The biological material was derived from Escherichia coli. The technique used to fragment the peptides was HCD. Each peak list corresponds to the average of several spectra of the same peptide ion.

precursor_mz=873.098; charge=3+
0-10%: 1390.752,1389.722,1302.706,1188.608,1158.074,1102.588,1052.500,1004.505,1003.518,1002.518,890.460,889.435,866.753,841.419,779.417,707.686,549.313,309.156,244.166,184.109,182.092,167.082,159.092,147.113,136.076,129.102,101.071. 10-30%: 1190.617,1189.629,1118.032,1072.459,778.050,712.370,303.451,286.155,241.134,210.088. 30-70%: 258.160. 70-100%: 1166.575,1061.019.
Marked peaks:
y5 549.313
y6 +Y 712.370
y7 +E 841.419
y18^2 1061.019
y19^2 +N 1118.032
y20^2 +P 1166.575
y20^3 778.050
b2 +WV 286.155
y9-18 1052.500
y20-17^2 1158.074
a2 258.160
PNP internal 309.156
immonium Q 101.071
immonium Y 136.076
immonium W 159.092
Best candidate: WVPNPNLRPETNETQEYGFGLR (confidence 0.90)
PTMs: none; Theoretical neutral mass: 2616.2721 Da; Share of listed intensity explained: 58%; Bonds covered: 6 of 21